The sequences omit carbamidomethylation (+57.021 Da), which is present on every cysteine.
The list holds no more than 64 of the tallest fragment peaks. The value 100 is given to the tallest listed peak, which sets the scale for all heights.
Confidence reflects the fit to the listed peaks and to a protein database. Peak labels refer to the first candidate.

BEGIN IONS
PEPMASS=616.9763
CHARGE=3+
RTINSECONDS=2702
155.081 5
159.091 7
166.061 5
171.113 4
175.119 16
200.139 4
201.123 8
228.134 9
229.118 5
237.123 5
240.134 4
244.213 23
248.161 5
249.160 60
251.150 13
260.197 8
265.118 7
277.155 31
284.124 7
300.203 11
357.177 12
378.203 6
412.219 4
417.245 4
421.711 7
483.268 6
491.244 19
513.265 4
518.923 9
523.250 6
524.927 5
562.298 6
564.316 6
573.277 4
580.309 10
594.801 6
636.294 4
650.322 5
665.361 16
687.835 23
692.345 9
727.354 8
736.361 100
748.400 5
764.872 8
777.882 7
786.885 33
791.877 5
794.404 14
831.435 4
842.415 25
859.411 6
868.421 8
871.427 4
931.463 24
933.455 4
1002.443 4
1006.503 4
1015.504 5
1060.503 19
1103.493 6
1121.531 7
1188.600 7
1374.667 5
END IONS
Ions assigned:
175.119	y1 +R
417.245	y3 +LE
564.316	y4 +F
665.361	y5 +T
794.404	y6 +E
931.463	y7 +H
1060.503	y8 +E
1188.600	y9 +K
594.801	y9(2+)
1374.667	y11 +GE
687.835	y11(2+)
736.361	y12(2+) +P
491.244	y12(3+)
786.885	y13(2+) +T
524.927	y13(3+)
868.421	y14(2+) +Y
277.155	b2 +IY
378.203	b3 +T
650.322	y10-18(2+)
727.354	y12-18(2+)
777.882	y13-18(2+)
859.411	y14-18(2+)
764.872	b13-17(2+)
249.160	a2
155.081	int(PG)
237.123	int(YT-28)
265.118	int(YT)
284.124	int(PGE)
412.219	int(PGEK)
Proposed sequence: IYTPGEKEHETFLER (99%)
Molecular formula: C83H125N21O27
Calculated monoisotopic mass: 1847.9054 Da
Mass error: +0.9 ppm
Explained intensity: 64%
Protein: Malate dehydrogenase, putative (EHI_092450, C4LV07)

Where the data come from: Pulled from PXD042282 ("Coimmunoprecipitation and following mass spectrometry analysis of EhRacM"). The sample was taken from Entamoeba histolytica HM-1:IMSS. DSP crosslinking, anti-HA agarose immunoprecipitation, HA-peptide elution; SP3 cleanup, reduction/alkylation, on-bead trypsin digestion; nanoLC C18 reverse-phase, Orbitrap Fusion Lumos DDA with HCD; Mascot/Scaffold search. Conditions of this sample: strain: HM-1:IMSS; material: trophozoites; genotype: empty vector (pEhEx-HA mock); treatment: DSP crosslinking; medium: BIS medium; extract: anti-HA co-immunoprecipitation eluate. enzyme=trypsin. Instrument used: Orbitrap Fusion Lumos.